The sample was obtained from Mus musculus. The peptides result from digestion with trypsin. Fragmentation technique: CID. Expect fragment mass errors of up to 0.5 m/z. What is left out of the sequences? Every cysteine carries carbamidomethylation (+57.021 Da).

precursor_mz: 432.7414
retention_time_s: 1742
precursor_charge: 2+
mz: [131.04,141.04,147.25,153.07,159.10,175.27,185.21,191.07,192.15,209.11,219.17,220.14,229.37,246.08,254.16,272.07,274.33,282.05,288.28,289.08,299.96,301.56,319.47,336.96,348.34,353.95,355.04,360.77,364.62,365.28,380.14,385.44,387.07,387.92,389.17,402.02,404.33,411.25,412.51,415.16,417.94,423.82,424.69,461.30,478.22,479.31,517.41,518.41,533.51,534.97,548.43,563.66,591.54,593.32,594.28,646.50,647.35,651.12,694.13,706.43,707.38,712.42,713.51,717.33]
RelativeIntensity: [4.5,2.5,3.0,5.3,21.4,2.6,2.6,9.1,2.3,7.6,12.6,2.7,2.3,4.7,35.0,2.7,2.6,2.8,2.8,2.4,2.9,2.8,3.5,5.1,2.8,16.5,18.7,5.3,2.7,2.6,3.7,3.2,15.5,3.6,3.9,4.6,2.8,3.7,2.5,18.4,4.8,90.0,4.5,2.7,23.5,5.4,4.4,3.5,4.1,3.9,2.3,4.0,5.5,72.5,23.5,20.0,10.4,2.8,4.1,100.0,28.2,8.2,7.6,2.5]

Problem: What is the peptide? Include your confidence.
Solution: GTLDPVEK[Label:13C(6)]
Conf.: 99%
Not ruled out: none close

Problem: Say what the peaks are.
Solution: 131.04 -> a2 | 141.04 -> b2-H2O | 153.07 -> y1 | 159.10 -> b2 | 254.16 -> b3-H2O | 272.07 -> b3 | 282.05 -> y2 | 353.95 -> y6++ | 387.07 -> b4 | 387.92 -> b4 M+1 | 423.82 -> precursor-H2O++ | 461.30 -> y4-NH3 | 478.22 -> y4 | 479.31 -> y4 M+1 | 593.32 -> y5 | 594.28 -> y5 M+1 | 706.43 -> y6 | 707.38 -> y6 M+1 | 712.42 -> b7